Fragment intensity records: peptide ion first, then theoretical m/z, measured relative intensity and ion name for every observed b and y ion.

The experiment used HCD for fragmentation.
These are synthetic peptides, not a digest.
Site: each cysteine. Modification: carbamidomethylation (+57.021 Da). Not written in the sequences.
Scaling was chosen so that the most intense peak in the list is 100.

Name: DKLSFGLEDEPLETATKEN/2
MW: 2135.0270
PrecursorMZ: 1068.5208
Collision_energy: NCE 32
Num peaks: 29
133.061 4 y1
244.129 83 b2
262.103 7 y2
357.213 100 b3
390.198 86 y3
444.245 49 b4
491.246 60 y4
562.283 34 y5
591.314 34 b5
616.296 6 b11++
648.335 19 b6
663.331 52 y6
737.359 4 b13++
761.419 33 b7
787.883 4 b14++
792.373 23 y7
873.925 3 b16++
890.462 21 b8
905.457 6 y8
1002.510 85 y9
1005.489 33 b9
1011.007 5 y18++
1131.553 17 y10
1134.531 40 b10
1246.580 16 y11
1344.668 7 b12
1375.622 10 y12
1473.711 6 b13
1545.728 5 y14

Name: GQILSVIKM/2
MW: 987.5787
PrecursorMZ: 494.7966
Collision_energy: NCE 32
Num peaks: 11
150.058 6 y1
186.087 100 b2
278.153 47 y2
299.171 21 b3
391.237 18 y3
412.255 2 b4
490.306 5 y4
577.338 28 y5
598.356 1 b6
690.422 30 y6
803.506 26 y7

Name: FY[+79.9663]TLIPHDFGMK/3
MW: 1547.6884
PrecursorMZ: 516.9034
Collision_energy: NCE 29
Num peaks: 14
147.113 23 y1
367.668 6 y6++
391.105 31 b2
416.195 67 y7++
472.737 6 y8++
482.243 19 y4
492.153 31 b3
597.270 29 y5
605.237 47 b4
636.278 7 b10++
718.321 22 b5
734.329 27 y6
831.382 100 y7
944.466 7 y8

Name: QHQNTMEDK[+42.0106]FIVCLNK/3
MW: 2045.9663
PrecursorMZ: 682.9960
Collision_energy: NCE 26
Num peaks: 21
147.113 15 y1
261.156 30 y2
373.715 4 y6++
374.240 4 y3
532.302 6 y8++
534.270 60 y4
577.748 36 b9++
609.274 14 b5
633.339 100 y5
651.283 19 b10++
707.825 4 b11++
740.314 11 b6
746.423 91 y6
757.359 4 b12++
869.357 11 b7
893.491 93 y7
984.384 38 b8
1063.597 6 y8
1154.490 23 b9
1178.624 6 y9
1301.558 11 b10

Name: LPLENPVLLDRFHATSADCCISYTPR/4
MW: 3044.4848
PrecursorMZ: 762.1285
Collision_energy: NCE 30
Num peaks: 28
175.119 4 y1
211.144 15 b2
272.172 10 y2
324.228 5 b3
373.219 10 y3
453.271 4 b4
536.283 20 y4
539.303 1 b14+++
567.314 7 b5
623.315 100 y5
664.018 8 b18+++
664.366 8 b6
717.362 4 b19+++
736.399 29 y6
761.693 10 y19+++
770.705 1 b20+++
772.933 3 b13++
808.451 4 b14++
858.975 3 b15++
896.429 15 y7
908.095 1 y23+++
938.010 2 b17++
995.523 8 b18++
1056.460 6 y8
1075.539 5 b19++
1085.494 3 y18++
1142.036 5 y19++
1171.487 4 y9

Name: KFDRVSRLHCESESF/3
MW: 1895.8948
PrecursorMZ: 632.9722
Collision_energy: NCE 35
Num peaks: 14
166.086 100 y1
253.118 45 y2
276.171 1 b2
391.198 2 b3
445.254 4 b7++
547.299 2 b4
570.325 14 b9++
650.341 4 b10++
714.862 28 b11++
733.399 1 b6
758.378 15 b12++
822.899 60 b13++
866.415 13 b14++
884.907 3 y14++